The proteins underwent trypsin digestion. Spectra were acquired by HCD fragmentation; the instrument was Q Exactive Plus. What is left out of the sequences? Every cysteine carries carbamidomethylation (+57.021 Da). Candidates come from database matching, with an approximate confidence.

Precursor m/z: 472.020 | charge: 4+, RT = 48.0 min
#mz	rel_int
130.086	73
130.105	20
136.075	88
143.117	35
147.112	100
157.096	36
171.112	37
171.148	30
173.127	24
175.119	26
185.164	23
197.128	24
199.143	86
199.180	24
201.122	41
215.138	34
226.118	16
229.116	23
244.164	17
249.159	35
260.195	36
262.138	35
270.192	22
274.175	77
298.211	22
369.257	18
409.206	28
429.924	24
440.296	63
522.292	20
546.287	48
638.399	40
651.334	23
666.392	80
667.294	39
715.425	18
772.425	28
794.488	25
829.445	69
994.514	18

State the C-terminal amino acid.
K, that is, lysine.

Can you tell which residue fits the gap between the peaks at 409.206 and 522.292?
Subtraction gives 113.086, which matches the residue mass of leucine or isoleucine (L/I) (113.084).

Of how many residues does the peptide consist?
It has 16 residues.

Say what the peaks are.
* 147.11 = y1
* 262.14 = y2
* 409.21 = y3
* 522.29 = y4
* 651.33 = y5
* 994.51 = y8
* 546.29 = y9++
* 270.19 = b2
* 369.26 = b3
* 440.30 = b4
* 666.39 = b6
* 794.49 = b7
* 130.09 = y1-NH3
* 638.40 = a6

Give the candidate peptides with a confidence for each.
LRVAPEKPSKQELFN[Deamidated]K (99%)

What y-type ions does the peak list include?
y1, y2, y3, y4, y5, y8 and y9.

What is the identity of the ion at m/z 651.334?
The peak at m/z 651.334 is y5: the last 5 residues (ELFNK), charge 1+.